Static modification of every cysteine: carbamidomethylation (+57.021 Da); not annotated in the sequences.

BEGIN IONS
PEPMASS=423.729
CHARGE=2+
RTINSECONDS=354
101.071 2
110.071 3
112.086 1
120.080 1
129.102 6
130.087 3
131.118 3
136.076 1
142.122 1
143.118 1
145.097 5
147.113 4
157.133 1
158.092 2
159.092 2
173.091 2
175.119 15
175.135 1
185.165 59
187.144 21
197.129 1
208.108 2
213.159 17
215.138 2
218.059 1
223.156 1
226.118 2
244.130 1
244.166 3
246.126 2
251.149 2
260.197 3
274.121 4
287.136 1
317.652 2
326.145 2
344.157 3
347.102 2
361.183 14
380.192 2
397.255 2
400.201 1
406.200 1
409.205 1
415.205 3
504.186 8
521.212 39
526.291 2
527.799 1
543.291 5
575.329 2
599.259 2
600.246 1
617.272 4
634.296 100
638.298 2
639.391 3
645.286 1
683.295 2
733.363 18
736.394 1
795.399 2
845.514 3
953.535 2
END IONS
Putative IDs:
1. LVLCGER - 99%
Modified residues: only the fixed ones
Calculated mass: 845.4429 Da
Cleavages seen: 6 of 6
Residues whose order the peaks leave open: none
Fragment matches:
y1 175.12
y3 361.18
y4 521.21
y5 634.30
y5++ 317.65
y6 733.36
b2 213.16
b5 543.29
y1-NH3 158.09
y2-NH3 287.14
y3-NH3 344.16
y4-NH3 504.19
y5-NH3 617.27
a2 185.17
CG internal 218.06
LC-CO internal 246.13
LC internal 274.12
CGE internal 347.10
immonium R-NH3 112.09

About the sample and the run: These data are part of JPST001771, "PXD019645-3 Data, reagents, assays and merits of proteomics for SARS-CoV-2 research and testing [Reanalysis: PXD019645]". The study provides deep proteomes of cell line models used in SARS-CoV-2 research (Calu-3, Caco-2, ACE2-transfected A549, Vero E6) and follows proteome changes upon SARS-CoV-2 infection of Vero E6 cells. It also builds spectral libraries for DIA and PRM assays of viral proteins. Sample conditions: material: cells. The enzyme used for digestion was trypsin. Spectra from Orbitrap Fusion Lumos.